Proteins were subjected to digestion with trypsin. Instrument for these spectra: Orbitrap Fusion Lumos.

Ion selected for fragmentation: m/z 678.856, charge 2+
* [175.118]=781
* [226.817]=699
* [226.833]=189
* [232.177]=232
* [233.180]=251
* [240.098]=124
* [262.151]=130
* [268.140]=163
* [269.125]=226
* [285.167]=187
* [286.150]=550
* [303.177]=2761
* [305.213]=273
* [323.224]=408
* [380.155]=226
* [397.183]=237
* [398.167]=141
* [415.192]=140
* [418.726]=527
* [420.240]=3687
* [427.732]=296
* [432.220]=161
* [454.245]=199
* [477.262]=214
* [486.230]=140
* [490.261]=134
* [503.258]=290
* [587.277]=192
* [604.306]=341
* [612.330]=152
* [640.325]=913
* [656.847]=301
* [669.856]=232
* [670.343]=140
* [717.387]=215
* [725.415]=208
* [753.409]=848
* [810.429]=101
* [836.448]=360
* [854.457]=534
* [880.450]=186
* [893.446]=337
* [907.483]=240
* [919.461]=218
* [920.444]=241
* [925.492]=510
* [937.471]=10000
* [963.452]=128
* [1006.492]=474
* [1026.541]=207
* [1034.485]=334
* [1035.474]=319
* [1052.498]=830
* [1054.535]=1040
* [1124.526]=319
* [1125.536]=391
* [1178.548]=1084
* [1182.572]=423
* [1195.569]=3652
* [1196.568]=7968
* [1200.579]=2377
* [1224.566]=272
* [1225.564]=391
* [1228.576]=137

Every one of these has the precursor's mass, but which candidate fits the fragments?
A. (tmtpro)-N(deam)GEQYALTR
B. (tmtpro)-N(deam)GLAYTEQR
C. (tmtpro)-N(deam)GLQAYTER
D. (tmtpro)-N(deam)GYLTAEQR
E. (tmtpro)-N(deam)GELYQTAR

The answer is D, (tmtpro)-N(deam)GYLTAEQR. Matched b and y ions by option: 5 for A, 9 for B, 5 for C, 15 for D and 5 for E.

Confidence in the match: confident
Ion assignments: 175.118 y1, 285.167 y2-H2O, 286.150 y2-NH3, 303.177 y2, 305.213 intact tag, 415.192 y3-NH3, 420.240 b1, 432.220 y3, 477.262 b2, 486.230 y4-NH3, 503.258 y4, 587.277 y5-NH3, 604.306 y5, 612.330 a3, 640.325 b3, 669.856 precursor-H2O++, 670.343 precursor-NH3++, 717.387 y6, 725.415 a4, 753.409 b4, 836.448 b5-H2O, 854.457 b5, 880.450 y7, 907.483 b6-H2O, 919.461 y8-H2O, 920.444 y8-NH3, 925.492 b6, 937.471 y8, 1026.541 a7, 1054.535 b7